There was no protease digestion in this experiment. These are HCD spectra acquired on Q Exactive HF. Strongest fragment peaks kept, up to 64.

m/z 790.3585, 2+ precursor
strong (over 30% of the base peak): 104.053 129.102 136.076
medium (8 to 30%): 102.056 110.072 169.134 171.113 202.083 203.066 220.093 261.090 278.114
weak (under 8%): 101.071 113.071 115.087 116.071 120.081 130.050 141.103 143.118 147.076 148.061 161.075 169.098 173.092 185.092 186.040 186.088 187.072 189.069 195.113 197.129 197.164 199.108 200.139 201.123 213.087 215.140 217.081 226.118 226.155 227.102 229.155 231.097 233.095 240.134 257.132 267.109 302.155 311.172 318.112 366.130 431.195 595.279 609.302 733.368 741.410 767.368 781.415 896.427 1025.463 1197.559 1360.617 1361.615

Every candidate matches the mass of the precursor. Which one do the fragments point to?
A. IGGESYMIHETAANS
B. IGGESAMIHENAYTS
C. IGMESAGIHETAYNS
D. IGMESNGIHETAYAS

(C)

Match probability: 99%
Assignments: 136.076 -> imm. Y; 104.053 -> imm. M; 220.093 -> y2; 203.066 -> y2-NH3; 110.072 -> imm. H; 171.113 -> b2; 202.083 -> y2-H2O; 102.056 -> imm. E; 1197.559 -> b12; 302.155 -> b3; 318.112 -> internal-GME; 896.427 -> b9; 143.118 -> a2; 366.130 -> y3-NH3; 1361.615 -> b13 iso1; 431.195 -> b4; 1025.463 -> b10; 1360.617 -> b13